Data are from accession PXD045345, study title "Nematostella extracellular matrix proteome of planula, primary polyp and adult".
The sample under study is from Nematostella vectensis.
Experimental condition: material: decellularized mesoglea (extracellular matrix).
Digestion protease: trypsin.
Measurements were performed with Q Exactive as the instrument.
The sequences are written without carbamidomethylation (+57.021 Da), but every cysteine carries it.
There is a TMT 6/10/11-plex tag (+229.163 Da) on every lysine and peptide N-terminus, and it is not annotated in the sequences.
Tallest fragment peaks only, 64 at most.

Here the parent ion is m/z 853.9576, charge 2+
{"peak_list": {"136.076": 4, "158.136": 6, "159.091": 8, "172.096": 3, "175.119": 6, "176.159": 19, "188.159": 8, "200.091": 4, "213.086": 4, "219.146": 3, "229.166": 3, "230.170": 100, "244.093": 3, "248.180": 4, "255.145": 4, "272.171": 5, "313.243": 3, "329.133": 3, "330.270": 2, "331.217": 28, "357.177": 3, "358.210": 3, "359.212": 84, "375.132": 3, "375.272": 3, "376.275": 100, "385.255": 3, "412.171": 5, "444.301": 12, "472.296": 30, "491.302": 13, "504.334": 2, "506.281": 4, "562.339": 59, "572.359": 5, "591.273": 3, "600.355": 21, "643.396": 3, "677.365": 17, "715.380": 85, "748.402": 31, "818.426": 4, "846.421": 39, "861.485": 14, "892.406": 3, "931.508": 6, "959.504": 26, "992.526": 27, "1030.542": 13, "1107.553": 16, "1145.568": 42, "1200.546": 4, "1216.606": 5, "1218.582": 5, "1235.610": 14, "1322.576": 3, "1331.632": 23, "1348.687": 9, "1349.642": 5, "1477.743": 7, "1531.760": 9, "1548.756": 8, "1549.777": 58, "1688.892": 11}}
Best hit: EIQDMIADADK (0.99)
Mods: only the fixed ones | Chemical formula: C67[13C]8H125N15[15N]2O25S | Monoisotopic mass: 1705.8962 Da | Share of listed intensity explained: 79% | Backbone bonds with an ion: 10 of 10 | Protein match: EF-hand domain-containing protein (NEMVEDRAFT_v1g247005, A7SRU9) | Protein positions: 44-54 | Precursor neutral mass: 1705.901 Da | Stretches of unproven order: none
Fragment annotation: {"376.275": "y1+", "230.170": "tag ion", "715.380": "b4+", "359.212": "b1+", "562.339": "y3+", "1145.568": "b8+", "846.421": "b5+", "748.402": "y5+", "472.296": "b2+", "331.217": "a1+", "992.526": "y7+", "959.504": "b6+", "1331.632": "b10+", "600.355": "b3+", "677.365": "y4+", "1107.553": "y8+", "1235.610": "y9+", "861.485": "y6+", "1030.542": "b7+", "491.302": "y2+", "444.301": "a2+", "1348.687": "y10+", "931.508": "a6+", "1216.606": "b9+", "1218.582": "y9-NH3+", "572.359": "a3+", "818.426": "a5+", "357.177": "int(IQD)", "375.132": "int(QDM)", "244.093": "int(QD)"}